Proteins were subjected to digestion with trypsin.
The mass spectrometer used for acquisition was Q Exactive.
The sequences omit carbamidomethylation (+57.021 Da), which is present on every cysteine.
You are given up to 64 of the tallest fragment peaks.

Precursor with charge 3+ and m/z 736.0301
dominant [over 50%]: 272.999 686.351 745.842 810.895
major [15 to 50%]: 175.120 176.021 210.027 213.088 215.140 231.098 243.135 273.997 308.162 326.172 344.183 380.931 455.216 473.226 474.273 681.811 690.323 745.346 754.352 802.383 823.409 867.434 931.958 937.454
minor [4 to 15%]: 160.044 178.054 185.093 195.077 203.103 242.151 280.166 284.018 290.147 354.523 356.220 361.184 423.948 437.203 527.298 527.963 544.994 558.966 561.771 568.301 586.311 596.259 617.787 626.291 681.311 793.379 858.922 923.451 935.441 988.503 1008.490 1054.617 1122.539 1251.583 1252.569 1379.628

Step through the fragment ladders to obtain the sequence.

The neutral mass calculated from the precursor m/z 736.0301 and charge 3+ is 2205.068 Da.

Start at 19.018 (water plus a proton) and follow the y series from the C-terminus:
y1 175.120: +156.102 = R
y2 290.147: +115.027 = D
y3 361.184: +71.037 = A
y4 474.273: +113.089 = L/I
y6 686.351: +212.078 = a gap, perhaps D + P
y7 823.409: +137.058 = H
y8 937.454: +114.045 = N
y9 1008.490: +71.036 = A
y10 1122.539: +114.049 = N
y11 1251.583: +129.044 = E
y12 1379.628: +128.045 = Q
Step from the final y ion to the whole peptide (MH+): 826.45 = a gap of unknown composition

b series, reading in from the N-terminus, initial value a proton (1.007):
b2 231.098: +230.091 = a gap, perhaps E + T, or M + V
b3 344.183: +113.085 = L/I
b4 473.226: +129.043 = E
b5 586.311: +113.085 = L/I

b 586.311 plus y 1379.628 differs from the neutral mass plus two protons by 241.14 = a gap, perhaps L/I + Q

So far the sequence reads {230.091}LEL{241.14}QENANH{212.078}LADR, with masses in place of the unread parts. L is written for L/I.

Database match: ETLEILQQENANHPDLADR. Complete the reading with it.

- ET: calculated 230.090, observed 230.091
- LQ: calculated 241.143, observed 241.14
- PD: calculated 212.080, observed 212.078
Peptide mass: 2205.066 Da (calculated).

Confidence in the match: near certain
Fragment ions: 175.120 y(1) | 203.103 a(2) | 213.088 b(2)-H2O | 215.140 TL internal | 231.098 b(2) | 242.151 LQ internal | 243.135 LE internal | 290.147 y(2) | 326.172 b(3)-H2O | 344.183 b(3) | 356.220 LEI internal | 361.184 y(3) | 455.216 b(4)-H2O | 473.226 b(4) | 474.273 y(4) | 561.771 y(10)^2 | 568.301 b(5)-H2O | 586.311 b(5) | 626.291 y(11)^2 | 681.311 y(12)-H2O^2 | 681.811 y(12)-NH3^2 | 686.351 y(6) | 690.323 y(12)^2 | 745.346 y(13)-H2O^2 | 745.842 y(13)-NH3^2 | 754.352 y(13)^2 | 802.383 y(14)-NH3^2 | 810.895 y(14)^2 | 823.409 y(7) | 858.922 y(15)-NH3^2 | 867.434 y(15)^2 | 923.451 b(16)^2 | 931.958 y(16)^2 | 937.454 y(8) | 988.503 y(17)^2 | 1008.490 y(9) | 1122.539 y(10) | 1251.583 y(11) | 1379.628 y(12)